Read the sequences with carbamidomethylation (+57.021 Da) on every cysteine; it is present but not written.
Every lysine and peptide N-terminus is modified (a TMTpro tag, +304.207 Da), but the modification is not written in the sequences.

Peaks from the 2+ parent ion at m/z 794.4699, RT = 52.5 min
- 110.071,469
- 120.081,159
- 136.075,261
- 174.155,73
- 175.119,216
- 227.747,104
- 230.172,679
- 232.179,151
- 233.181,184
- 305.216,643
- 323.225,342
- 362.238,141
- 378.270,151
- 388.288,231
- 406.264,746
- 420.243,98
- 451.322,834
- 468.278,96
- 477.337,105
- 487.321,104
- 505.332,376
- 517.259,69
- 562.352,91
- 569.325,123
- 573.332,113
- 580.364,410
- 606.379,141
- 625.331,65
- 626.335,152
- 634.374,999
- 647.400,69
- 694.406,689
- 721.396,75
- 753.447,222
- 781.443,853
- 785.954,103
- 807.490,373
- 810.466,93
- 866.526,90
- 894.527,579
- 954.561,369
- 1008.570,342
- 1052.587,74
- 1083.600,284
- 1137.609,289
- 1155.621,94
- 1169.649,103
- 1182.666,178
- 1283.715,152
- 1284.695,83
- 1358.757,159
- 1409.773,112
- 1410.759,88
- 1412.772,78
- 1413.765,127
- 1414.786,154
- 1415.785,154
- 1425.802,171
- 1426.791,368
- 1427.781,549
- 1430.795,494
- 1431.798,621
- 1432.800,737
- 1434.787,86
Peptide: TVEFLNEK, probability 99%
Mods: only the fixed ones
Elemental formula: C60[13C]14H120N12[15N]4O21
Matched intensity: 53%
Bond coverage: 7 of 7
From protein: TATA element modulatory factor (TMF1, P82094)
Location: 450-457
Protein's organism: Homo sapiens
Neutral mass: 1586.925 Da
Stretches of unproven order: none
Peaks accounted for:
y1	451.322
y2	580.364
y3	694.406
y4	807.490
y5	954.561
y6	1083.600
y7	1182.666
b1	406.264
b2	505.332
b3	634.374
b4	781.443
b5	894.527
b6	1008.570
b7	1137.609
y2-H2O	562.352
b2-H2O	487.321
a1	378.270
a2	477.337
a3	606.379
a4	753.447
a5	866.526
p-NH3^2	785.954
imm F	120.081
tag ion	305.216

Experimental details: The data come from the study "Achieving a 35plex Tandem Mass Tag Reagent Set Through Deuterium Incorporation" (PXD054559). organism=Homo sapiens. Recorded for this sample: material: cells. The protein sample was treated with trypsin for digestion. The fragments were produced by HCD.